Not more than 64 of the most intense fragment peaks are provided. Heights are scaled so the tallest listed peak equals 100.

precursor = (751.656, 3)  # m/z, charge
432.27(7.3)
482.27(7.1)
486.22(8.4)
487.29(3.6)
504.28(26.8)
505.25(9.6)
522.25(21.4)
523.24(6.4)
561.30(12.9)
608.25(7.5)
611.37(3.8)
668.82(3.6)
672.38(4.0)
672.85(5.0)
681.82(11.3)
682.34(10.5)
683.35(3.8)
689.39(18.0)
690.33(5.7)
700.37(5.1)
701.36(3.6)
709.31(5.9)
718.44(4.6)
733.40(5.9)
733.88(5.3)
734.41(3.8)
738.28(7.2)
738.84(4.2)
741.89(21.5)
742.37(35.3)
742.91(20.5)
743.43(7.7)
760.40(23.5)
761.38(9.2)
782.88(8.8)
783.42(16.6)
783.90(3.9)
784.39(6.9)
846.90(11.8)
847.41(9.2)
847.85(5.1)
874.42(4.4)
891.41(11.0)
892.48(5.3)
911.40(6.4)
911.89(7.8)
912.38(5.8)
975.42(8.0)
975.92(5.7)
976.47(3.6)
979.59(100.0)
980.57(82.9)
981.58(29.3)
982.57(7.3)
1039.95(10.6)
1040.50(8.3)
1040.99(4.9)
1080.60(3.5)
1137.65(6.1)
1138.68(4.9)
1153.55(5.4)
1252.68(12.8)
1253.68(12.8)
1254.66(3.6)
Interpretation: IGETHDGASTMDFMAQEQER - 90%
Mods: none
Calculated monoisotopic mass: 2251.9474 Da
Intensity explained: 27%
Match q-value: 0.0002
Measured neutral mass: 2251.946 Da
Annotated peaks: 742.37 -> y_6-18, 760.40 -> y_6, 689.39 -> y_5, 561.30 -> y_4, 846.90 -> b_16^2+, 681.82 -> b_13^2+, 891.41 -> y_7, 1039.95 -> b_19^2+, 761.38 -> y_6 isotope, 782.88 -> b_15^2+, 975.42 -> b_18^2+, 608.25 -> b_12^2+, 432.27 -> y_3, 911.40 -> b_17^2+, 690.33 -> y_5 isotope, 1153.55 -> y_9, 892.48 -> y_7 isotope, 874.42 -> y_7-17

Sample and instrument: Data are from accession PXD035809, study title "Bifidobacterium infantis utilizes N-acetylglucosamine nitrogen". Species in the dataset: Bifidobacterium longum subsp. infantis and Bifidobacterium longum subsp. infantis ATCC 15697 = JCM 1222 = DSM 20088. Sample conditions: strain: ATCC 15697 (UMA 272); material: cells; medium: modified MRS with L-cysteine 0.03% only; time: mid-exponential phase. Protease for the digest: trypsin. Instrument | Orbitrap Fusion. Fragment masses are of low resolution, good to about 0.5 m/z.